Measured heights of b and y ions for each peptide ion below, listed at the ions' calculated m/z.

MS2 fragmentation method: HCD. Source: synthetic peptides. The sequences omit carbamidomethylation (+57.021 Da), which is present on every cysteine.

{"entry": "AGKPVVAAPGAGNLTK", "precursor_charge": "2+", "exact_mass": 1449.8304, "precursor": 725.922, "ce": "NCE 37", "data": {"129.066": [15, "b2"], "147.113": [43, "y1"], "248.160": [85, "y2"], "257.161": [79, "b3"], "354.214": [51, "b4"], "361.245": [29, "y3"], "379.214": [23, "y8(2+)"], "453.282": [97, "b5"], "475.287": [37, "y4"], "532.309": [82, "y5"], "552.350": [60, "b6"], "603.346": [49, "y6"], "623.388": [40, "b7"], "660.367": [64, "y7"], "694.425": [65, "b8"], "757.420": [999, "y8"], "828.457": [235, "y9"], "899.495": [231, "y10"], "998.563": [174, "y11"], "1097.631": [52, "y12"], "1194.684": [148, "y13"]}}

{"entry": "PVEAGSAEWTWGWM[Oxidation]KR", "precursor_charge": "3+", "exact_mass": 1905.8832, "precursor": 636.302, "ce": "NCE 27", "data": {"175.119": [53, "y1"], "197.128": [284, "b2"], "303.214": [14, "y2"], "326.171": [109, "b3"], "347.179": [20, "y5(2+)"], "397.208": [48, "b4"], "440.218": [56, "y6(2+)"], "450.249": [21, "y3"], "454.230": [10, "b5"], "490.742": [33, "y7(2+)"], "541.262": [12, "b6"], "583.782": [57, "y8(2+)"], "612.299": [21, "b7"], "648.303": [27, "y9(2+)"], "683.822": [47, "y10(2+)"], "693.350": [187, "y5"], "727.338": [27, "y11(2+)"], "741.341": [84, "b8"], "755.848": [280, "y12(2+)"], "791.367": [356, "y13(2+)"], "855.888": [999, "y14(2+)"], "879.429": [130, "y6"], "905.422": [282, "y15(2+)"], "927.421": [29, "b9"], "980.477": [112, "y7"], "1028.468": [28, "b10"], "1166.556": [60, "y8"], "1295.599": [23, "y9"], "1366.636": [11, "y10"], "1453.668": [10, "y11"]}}

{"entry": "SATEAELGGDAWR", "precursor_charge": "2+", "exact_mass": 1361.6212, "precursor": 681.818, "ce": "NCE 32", "data": {"159.076": [141, "b2"], "175.119": [107, "y1"], "260.124": [147, "b3"], "331.156": [7, "y6(2+)"], "361.198": [35, "y2"], "387.698": [10, "y7(2+)"], "389.167": [55, "b4"], "432.235": [230, "y3"], "460.204": [63, "b5"], "547.262": [37, "y4"], "589.246": [60, "b6"], "604.284": [203, "y5"], "661.305": [999, "y6"], "702.330": [16, "b7"], "774.389": [662, "y7"], "903.432": [478, "y8"], "974.469": [559, "y9"], "1103.512": [196, "y10"], "1204.559": [83, "y11"]}}

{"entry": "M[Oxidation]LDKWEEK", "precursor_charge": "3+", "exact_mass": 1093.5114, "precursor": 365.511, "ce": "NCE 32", "data": {"147.113": [999, "y1"], "261.127": [49, "b2"], "276.155": [500, "y2"], "296.142": [41, "y4(2+)"], "360.190": [139, "y5(2+)"], "376.154": [35, "b3"], "405.198": [269, "y3"], "417.703": [290, "y6(2+)"], "474.245": [60, "y7(2+)"], "591.277": [704, "y4"], "719.372": [120, "y5"], "834.399": [116, "y6"]}}

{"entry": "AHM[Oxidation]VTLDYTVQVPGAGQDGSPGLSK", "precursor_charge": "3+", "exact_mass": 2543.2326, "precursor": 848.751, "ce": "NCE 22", "data": {"147.113": [8, "y1"], "209.103": [12, "b2"], "228.107": [6, "b4(2+)"], "234.145": [35, "y2"], "356.139": [10, "b3"], "392.687": [5, "b7(2+)"], "455.207": [20, "b4"], "474.218": [19, "b8(2+)"], "501.303": [107, "y5"], "524.742": [85, "b9(2+)"], "556.255": [34, "b5"], "574.276": [94, "b10(2+)"], "585.791": [999, "y13(2+)"], "588.335": [5, "y6"], "635.325": [111, "y14(2+)"], "638.306": [340, "b11(2+)"], "645.357": [40, "y7"], "669.339": [27, "b6"], "687.840": [312, "b12(2+)"], "699.355": [30, "y15(2+)"], "736.366": [14, "b13(2+)"], "748.889": [10, "y16(2+)"], "760.384": [28, "y8"], "764.877": [6, "b14(2+)"], "784.366": [39, "b7"], "800.395": [15, "b15(2+)"], "888.442": [18, "y9"], "945.464": [74, "y10"], "947.429": [60, "b8"], "1016.501": [16, "y11"], "1022.476": [15, "b20(2+)"], "1048.477": [73, "b9"], "1073.522": [31, "y12"], "1147.545": [57, "b10"], "1170.575": [772, "y13"], "1269.643": [44, "y14"], "1275.604": [88, "b11"], "1374.672": [154, "b12"], "1397.702": [23, "y15"]}}